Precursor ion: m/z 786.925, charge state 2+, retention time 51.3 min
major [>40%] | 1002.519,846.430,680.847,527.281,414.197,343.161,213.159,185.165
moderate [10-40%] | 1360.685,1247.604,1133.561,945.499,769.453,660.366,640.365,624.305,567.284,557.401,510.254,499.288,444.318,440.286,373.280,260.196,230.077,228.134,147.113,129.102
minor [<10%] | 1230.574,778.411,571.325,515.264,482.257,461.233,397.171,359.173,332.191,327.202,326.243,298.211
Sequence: IVINMGVGEAKENAK, 99%
Modifications: none | Monoisotopic mass: 1571.8341 Da | Explained intensity: 62% | Backbone bonds with an ion: 10 of 14 | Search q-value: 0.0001 | Measured neutral mass: 1571.835 Da
Fragment matches: 213.159 is b2, 1002.519 is y10, 846.430 is y8, 185.165 is a2, 343.161 is internal-GVGE, 680.847 is y13(2+), 1247.604 is y12, 1133.561 is y11, 228.134 is internal-IN, 1360.685 is y13, 624.305 is y12(2+), 440.286 is b4, 147.113 is y1, 129.102 is y1-H2O, 660.366 is y6, 945.499 is y9, 567.284 is y11(2+), 326.243 is b3, 461.233 is y4, 359.173 is internal-INM, 327.202 is internal-VIN, 571.325 is b5, 332.191 is y3, 1230.574 is y12-NH3, 778.411 is p-NH3(2+)

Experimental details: enzyme=trypsin.